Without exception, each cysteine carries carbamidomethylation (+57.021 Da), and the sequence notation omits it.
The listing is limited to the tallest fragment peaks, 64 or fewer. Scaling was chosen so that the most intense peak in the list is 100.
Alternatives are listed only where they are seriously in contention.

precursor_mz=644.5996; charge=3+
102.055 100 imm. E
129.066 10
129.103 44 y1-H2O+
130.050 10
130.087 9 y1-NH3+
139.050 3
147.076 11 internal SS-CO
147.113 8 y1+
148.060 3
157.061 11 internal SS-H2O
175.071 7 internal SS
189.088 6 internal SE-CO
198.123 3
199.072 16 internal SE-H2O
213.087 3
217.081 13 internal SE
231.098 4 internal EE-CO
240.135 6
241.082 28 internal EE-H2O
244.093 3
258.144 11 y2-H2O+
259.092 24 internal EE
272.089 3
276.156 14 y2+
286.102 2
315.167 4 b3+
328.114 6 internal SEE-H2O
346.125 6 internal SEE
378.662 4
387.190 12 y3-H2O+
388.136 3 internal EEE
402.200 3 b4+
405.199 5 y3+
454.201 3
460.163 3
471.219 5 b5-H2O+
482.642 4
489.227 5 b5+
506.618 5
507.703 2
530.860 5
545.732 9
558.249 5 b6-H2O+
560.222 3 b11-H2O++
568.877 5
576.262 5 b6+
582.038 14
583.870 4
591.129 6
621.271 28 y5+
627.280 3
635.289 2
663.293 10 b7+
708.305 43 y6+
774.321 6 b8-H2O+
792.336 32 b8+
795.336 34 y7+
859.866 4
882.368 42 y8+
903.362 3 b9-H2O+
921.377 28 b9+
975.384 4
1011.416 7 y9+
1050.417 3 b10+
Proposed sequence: KADSSSSEEESSSSEEEK
P(correct): 99%
Elemental formula: C73H118N20O41 | Calculated mass: 1930.7763 Da | Precursor mass error: +0.3 ppm | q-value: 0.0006 | Taxon: Homo sapiens | Order not shown by the fragments: K1-D3, S14-E15

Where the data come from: The sample material stems from Homo sapiens. Sample conditions: strain: HCT116 RAD21-mAID-mClover OsTIR1; material: chromatin-bound protein immunoprecipitate. Cleaved with trypsin. Spectra from Q Exactive. Fragment peaks have been charge-reduced to 1+ wherever their charge could be determined.